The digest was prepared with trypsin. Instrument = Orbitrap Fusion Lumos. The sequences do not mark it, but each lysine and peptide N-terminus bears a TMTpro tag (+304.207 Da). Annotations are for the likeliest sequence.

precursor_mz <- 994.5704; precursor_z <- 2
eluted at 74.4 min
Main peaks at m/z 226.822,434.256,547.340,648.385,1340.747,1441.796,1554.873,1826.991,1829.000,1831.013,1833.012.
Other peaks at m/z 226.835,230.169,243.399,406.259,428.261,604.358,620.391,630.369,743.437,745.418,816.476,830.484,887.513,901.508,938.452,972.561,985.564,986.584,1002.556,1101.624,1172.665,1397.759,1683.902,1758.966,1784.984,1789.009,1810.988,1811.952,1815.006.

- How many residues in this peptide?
  Residue count: 17.

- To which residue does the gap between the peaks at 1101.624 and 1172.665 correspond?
  Gap of 71.041 observed, consistent with residue mass 71.037 for alanine (A).

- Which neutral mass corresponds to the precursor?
  1987.126 Da, from (m/z − 1.00728) × 2.

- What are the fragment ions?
  428.261  y4
743.437  y7 +LTT
901.508  y9 +GT
1002.556  y10 +T
1101.624  y11 +V
1172.665  y12 +A
1340.747  y14 +PA
1441.796  y15 +T
1554.873  y16 +L
434.256  b1 +E
547.340  b2 +L
648.385  b3 +T
816.476  b5 +PA
887.513  b6 +A
986.584  b7 +V
406.259  a1
620.391  a3
985.564  p-H2O^2

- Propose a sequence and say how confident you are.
  ELTPAAVTGTLTTPVGR
How sure: 99%

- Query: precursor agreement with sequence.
  By calculation the m/z is 994.5710, which means an error of -0.6 ppm.